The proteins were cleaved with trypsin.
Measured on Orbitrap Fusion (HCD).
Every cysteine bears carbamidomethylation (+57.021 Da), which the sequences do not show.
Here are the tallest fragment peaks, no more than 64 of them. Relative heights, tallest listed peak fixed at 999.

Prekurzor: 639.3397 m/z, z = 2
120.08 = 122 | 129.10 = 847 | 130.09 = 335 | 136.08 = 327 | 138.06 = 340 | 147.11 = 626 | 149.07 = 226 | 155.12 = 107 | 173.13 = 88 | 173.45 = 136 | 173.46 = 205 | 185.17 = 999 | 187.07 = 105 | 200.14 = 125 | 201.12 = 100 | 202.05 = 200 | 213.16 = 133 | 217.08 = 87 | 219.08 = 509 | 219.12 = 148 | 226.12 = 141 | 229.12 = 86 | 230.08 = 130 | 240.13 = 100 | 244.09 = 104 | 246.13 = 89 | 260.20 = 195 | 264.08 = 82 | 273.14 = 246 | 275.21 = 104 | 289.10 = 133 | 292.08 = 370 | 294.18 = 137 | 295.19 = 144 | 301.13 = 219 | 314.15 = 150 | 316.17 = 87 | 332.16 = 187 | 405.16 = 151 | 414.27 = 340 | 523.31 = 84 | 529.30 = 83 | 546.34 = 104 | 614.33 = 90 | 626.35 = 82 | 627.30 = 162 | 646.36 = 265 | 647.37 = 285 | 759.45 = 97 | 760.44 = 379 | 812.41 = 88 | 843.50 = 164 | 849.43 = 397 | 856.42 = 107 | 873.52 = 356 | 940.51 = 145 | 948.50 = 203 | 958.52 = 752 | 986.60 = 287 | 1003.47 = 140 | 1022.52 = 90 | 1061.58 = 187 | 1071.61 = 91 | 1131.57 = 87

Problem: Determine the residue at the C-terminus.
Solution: K, lysine.

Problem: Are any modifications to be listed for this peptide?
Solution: No modification to report.

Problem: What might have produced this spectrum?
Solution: MCLIVDRDKK
Match confidence: secure, 99%

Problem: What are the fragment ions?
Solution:
  129.10 y1-H2O
  147.11 y1
  760.44 y6
  292.08 b2
  873.52 y7
  130.09 y1-NH3
  986.60 y8
  405.16 b3
  1003.47 b8
  546.34 y4
  275.21 y2
  1131.57 b9
  264.08 a2

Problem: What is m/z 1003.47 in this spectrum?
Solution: m/z 1003.47 corresponds to b8, i.e. the first 8 residues (MCLIVDRD), charge 1+.

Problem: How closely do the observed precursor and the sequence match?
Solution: By calculation the m/z is 639.3389, which means an error of +1.3 ppm.

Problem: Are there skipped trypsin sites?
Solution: Missed after R7 and K9; count 2.